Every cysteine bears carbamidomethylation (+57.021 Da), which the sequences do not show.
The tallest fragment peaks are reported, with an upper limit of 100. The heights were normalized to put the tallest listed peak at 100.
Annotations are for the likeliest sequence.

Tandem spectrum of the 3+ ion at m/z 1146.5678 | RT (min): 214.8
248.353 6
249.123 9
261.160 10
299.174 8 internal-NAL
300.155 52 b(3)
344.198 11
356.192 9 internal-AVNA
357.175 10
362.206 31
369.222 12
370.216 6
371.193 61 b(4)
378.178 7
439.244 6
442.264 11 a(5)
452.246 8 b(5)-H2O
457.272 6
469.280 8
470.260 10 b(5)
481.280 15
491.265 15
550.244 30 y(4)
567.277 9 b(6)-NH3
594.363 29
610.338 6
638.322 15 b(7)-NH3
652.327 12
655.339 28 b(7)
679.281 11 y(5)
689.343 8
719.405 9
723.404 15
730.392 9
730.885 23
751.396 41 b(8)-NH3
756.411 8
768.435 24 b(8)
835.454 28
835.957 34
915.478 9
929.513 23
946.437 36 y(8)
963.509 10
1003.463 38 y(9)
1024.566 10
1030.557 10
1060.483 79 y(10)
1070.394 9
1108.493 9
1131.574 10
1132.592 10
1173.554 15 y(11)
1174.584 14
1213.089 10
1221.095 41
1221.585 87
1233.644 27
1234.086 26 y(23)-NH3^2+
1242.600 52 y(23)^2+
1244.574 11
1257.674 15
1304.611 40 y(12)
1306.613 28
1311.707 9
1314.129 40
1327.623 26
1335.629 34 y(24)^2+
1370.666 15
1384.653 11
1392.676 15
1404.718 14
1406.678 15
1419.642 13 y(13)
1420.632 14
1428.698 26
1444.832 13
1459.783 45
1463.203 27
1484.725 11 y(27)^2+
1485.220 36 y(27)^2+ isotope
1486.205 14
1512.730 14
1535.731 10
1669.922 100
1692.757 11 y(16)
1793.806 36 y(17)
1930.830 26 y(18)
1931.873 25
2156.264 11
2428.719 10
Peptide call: GEIAVNALWPK[Carbamyl]TAIHTAAMDMLGGPGIESQCR (confidence 0.99)
PTMs: carbamylation on K11
Elemental formula: C147H237N43O46S3
Precursor mass error: +3.7 ppm
Bonds covered: 17 of 31
Stretches of unproven order: G1-I3, N6-A7, P10-I14, A17-M19, P25-I27, S29-R32

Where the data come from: Source organism: Homo sapiens. Sample conditions: strain: LoVo. The enzyme used for digestion was trypsin. Spectra were acquired by HCD fragmentation.